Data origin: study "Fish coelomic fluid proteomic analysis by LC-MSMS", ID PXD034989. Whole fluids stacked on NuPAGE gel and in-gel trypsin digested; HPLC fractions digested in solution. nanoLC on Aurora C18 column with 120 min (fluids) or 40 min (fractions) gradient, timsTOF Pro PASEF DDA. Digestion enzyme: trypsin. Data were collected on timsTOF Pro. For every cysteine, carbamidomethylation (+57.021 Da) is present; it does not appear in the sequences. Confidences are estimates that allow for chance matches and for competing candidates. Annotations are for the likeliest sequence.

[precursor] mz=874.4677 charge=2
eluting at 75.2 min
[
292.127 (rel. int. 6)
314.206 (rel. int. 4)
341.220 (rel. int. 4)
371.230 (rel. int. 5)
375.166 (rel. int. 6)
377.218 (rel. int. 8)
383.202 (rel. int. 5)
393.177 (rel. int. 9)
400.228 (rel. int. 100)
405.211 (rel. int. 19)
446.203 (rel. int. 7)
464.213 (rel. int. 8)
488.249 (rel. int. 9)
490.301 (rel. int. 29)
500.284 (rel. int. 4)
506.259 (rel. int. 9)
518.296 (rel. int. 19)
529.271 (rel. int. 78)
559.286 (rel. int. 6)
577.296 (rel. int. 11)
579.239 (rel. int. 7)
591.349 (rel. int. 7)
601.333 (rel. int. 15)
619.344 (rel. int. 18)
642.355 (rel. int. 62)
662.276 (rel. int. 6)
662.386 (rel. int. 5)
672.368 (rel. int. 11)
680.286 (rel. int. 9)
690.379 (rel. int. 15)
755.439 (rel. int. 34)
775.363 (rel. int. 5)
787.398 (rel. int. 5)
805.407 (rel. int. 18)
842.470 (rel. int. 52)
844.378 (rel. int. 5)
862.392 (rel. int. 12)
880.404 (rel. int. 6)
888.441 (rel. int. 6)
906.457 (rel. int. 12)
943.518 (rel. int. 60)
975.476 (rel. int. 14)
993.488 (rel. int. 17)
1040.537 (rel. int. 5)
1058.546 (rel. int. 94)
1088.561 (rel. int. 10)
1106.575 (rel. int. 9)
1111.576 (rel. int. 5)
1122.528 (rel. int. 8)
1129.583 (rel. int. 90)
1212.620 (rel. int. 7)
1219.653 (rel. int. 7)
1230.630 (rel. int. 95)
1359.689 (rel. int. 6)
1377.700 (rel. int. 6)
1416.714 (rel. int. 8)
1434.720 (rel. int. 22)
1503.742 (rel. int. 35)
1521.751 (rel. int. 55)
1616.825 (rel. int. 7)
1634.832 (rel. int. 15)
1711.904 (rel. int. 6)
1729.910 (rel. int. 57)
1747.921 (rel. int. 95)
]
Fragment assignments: 400.228 [y3 +PQR], 529.271 [y4 +E], 642.355 [y5 +L], 755.439 [y6 +L], 842.470 [y7 +S], 943.518 [y8 +T], 1058.546 [y9 +D], 1129.583 [y10 +A], 1230.630 [y11 +T], 1377.700 [y12 +F], 1434.720 [y13 +G], 1521.751 [y14 +S], 1634.832 [y15 +L], 314.206 [b3 +LLS], 371.230 [b4 +G], 518.296 [b5 +F], 619.344 [b6 +T], 690.379 [b7 +A], 805.407 [b8 +D], 906.457 [b9 +T], 993.488 [b10 +S], 1106.575 [b11 +L], 1219.653 [b12 +L], 383.202 [y3-NH3], 1040.537 [y9-H2O], 1111.576 [y10-H2O], 1212.620 [y11-H2O], 1359.689 [y12-H2O], 1416.714 [y13-H2O], 1503.742 [y14-H2O], 1616.825 [y15-H2O], 500.284 [b5-H2O], 601.333 [b6-H2O], 672.368 [b7-H2O], 787.398 [b8-H2O], 888.441 [b9-H2O], 975.476 [b10-H2O], 1088.561 [b11-H2O], 490.301 [a5], 591.349 [a6], 662.386 [a7], 1747.921 [p], 292.127 [internal SGF], 393.177 [internal SGFT], 405.211 [internal LSGF]
Rank 1: LLSGFTADTSLLEPQR, probability 99%
Formula: C77H126N20O26; Error: +3.2 ppm; Cleavages seen: 13 of 15; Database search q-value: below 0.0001; Precursor neutral mass: 1746.921 Da; Residues whose order the peaks leave open: P14-R16